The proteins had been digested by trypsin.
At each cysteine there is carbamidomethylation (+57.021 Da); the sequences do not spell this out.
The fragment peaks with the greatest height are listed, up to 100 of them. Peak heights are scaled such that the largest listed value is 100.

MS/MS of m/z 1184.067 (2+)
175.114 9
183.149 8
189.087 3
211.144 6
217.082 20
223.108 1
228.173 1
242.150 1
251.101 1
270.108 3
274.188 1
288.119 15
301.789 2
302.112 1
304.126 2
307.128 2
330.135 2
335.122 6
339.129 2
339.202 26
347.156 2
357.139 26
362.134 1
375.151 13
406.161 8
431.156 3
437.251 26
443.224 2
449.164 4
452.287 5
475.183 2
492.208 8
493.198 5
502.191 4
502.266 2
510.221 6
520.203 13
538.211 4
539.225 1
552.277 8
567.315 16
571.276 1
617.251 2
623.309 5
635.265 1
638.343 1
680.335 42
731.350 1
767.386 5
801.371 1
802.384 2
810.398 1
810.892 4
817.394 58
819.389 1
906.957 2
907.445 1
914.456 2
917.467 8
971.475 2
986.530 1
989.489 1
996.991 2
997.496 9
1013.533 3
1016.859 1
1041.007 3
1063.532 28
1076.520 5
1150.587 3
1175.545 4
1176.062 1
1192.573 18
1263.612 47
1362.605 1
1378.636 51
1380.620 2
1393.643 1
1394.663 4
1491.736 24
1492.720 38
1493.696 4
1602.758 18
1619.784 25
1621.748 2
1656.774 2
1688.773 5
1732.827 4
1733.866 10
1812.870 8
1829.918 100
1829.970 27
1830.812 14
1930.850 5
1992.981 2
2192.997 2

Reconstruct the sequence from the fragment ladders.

In neutral form, the 2+ precursor at m/z 1184.067 has a mass of 2366.119 Da.

y ladder, starting at 19.018 for water plus a proton, read from the C-terminus:
y2 274.188: +255.170 = tentatively R + V, order unknown
y3 437.251: +163.063 = Y
y4 552.277: +115.026 = D
y5 623.309: +71.032 = A
y6 680.335: +57.026 = G
y7 817.394: +137.059 = H
y9 1063.532: +246.138 = tentatively F + V, order unknown
y10 1192.573: +129.041 = E
y11 1263.612: +71.039 = A
y12 1378.636: +115.024 = D
y14 1619.784: +241.148 = tentatively L/I + Q, order unknown
y16 1829.918: +210.134 = tentatively L/I + P, order unknown
y17 1992.981: +163.063 = Y
Going from the last y ion to the whole peptide (MH+): 374.15 = unidentified residues

Reading from the N-terminal end, the b series starts at a proton (1.007):
b2 217.082: +216.075 = tentatively D + T, or E + S, order unknown
b3 288.119: +71.037 = A
b4 375.151: +87.032 = S
b5 538.211: +163.060 = Y
b6 635.265: +97.054 = P
b? 989.489: +354.224 = unidentified residues
b? 2192.997: +1203.508 = unidentified residues
Delta (MH+ - H2O - last b): 156.12 = R

Joining the ladders at b 635.265 and y 1619.784: 113.09 = L/I
Joining the ladders at b 2192.997 and y 274.188: 99.05 = V

Together the steps give (216.075 Da)ASYPL(241.148 Da)DAE(246.138 Da)HGADYVR, with each open stretch written as its mass. Leu and Ile weigh the same, so both are written L.

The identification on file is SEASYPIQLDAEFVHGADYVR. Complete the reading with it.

216.075: SE, 216.075 by calculation
241.148: QL, 241.143 by calculation
246.138: FV, 246.137 by calculation
The whole peptide comes to 2366.118 Da, against 2366.119 measured.

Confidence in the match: 0.99
Peak identities: 183.149 = int PI-CO, 189.087 = a2, 211.144 = int PI, 217.082 = b2, 223.108 = int SY-CO, 242.150 = int IQ, 251.101 = int SY, 270.108 = b3-H2O, 274.188 = y2, 288.119 = b3, 339.202 = int PIQ, 347.156 = a4, 357.139 = b4-H2O, 375.151 = b4, 437.251 = y3, 452.287 = int PIQL, 502.266 = int YPIQ, 510.221 = a5, 520.203 = b5-H2O, 538.211 = b5, 552.277 = y4, 567.315 = int PIQLD, 617.251 = b6-H2O, 623.309 = y5, 635.265 = b6, 680.335 = y6, 810.398 = y14++, 817.394 = y7, 906.957 = y16-NH3++, 971.475 = b9-H2O, 989.489 = b9, 996.991 = y17++, 1063.532 = y9, 1192.573 = y10, 1263.612 = y11, 1378.636 = y12, 1602.758 = y14-NH3, 1619.784 = y14, 1829.918 = y16, 1992.981 = y17, 2192.997 = b20